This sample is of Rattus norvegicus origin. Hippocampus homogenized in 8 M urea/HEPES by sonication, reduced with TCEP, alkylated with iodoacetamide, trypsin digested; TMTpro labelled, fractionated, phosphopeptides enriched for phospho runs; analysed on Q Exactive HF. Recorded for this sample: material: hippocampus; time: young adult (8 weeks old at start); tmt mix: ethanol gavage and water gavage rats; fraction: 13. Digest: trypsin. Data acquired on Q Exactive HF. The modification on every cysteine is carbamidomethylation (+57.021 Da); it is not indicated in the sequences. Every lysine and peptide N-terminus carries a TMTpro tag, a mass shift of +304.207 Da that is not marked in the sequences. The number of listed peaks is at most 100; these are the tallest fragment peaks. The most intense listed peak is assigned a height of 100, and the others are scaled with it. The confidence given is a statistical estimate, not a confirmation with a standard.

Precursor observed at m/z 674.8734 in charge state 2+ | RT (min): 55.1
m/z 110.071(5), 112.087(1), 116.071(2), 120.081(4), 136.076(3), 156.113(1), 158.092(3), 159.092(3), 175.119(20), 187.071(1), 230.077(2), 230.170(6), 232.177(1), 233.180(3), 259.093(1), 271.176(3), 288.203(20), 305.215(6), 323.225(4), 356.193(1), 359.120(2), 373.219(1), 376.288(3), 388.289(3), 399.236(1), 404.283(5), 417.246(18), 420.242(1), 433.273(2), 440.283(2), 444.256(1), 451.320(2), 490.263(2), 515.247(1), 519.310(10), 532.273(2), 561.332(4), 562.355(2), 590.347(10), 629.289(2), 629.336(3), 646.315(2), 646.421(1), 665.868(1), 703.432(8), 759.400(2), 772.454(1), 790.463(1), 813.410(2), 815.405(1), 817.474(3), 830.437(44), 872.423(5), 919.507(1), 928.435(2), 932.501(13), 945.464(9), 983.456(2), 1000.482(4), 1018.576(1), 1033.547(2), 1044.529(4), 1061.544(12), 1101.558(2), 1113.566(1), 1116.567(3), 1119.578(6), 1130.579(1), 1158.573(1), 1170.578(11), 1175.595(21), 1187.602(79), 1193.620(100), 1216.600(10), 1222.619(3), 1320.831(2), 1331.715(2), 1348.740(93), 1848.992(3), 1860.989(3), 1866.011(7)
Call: VDALNDEIR
Estimated confidence: secure, 99%
Modifications: only the fixed ones
Calculated mass: 1347.7319 Da
Precursor mass error: +0.3 ppm
Bonds covered: 8 of 8
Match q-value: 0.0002
Order taken from the database: none
Fragment assignments:
immonium R-NH3 112.087
y1-NH3 158.092
y1 175.119
y2-NH3 271.176
y2 288.203
whole tag 305.215
internal-NDE 359.120
a1 376.288
y3-H2O 399.236
b1 404.283
y3 417.246
y4-NH3 515.247
b2 519.310
y4 532.273
a3 562.355
b3 590.347
y5-NH3 629.289
y5 646.315
precursor-H2O++ 665.868
b4 703.432
y6 759.400
y7-NH3 813.410
b5 817.474
y7 830.437
y8-NH3 928.435
b6 932.501
y8 945.464
a7 1033.547
b7 1061.544
precursor 1348.740